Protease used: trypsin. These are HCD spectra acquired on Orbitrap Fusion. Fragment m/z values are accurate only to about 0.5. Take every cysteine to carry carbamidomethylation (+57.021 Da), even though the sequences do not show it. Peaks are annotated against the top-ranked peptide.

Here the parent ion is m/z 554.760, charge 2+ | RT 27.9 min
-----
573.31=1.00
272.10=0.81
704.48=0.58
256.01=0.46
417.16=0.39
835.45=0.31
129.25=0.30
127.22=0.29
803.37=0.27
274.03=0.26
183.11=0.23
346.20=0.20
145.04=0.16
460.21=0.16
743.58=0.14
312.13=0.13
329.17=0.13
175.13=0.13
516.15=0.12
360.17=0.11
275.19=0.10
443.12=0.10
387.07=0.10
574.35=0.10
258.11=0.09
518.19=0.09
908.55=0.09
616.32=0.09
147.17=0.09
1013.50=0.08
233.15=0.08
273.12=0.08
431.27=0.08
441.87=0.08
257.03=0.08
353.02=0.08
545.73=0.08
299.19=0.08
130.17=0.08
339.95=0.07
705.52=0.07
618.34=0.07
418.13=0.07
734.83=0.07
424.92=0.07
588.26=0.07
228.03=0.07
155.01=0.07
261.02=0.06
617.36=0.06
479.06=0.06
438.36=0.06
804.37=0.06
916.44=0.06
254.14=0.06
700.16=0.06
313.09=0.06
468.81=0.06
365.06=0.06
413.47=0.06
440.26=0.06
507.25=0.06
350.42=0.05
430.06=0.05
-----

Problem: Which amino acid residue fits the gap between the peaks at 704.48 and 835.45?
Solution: Observed difference: 130.97. Matching residue: methionine (M). Residue mass: 131.04.

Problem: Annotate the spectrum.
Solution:
127.22 b2-H2O
129.25 y1-H2O or y2-H2O^2
145.04 b2
147.17 y1
256.01 b3-H2O
258.11 y2-NH3
274.03 b3
329.17 y3-NH3
346.20 y3
387.07 b4-H2O
417.16 y4
418.13 y4 M+1
516.15 y5
518.19 b5-H2O
545.73 precursor-H2O^2
573.31 y6
574.35 y6 M+1
704.48 y7
705.52 y7 M+1
835.45 y8

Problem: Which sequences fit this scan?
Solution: GSEMMGVAAQK (confidence 99%)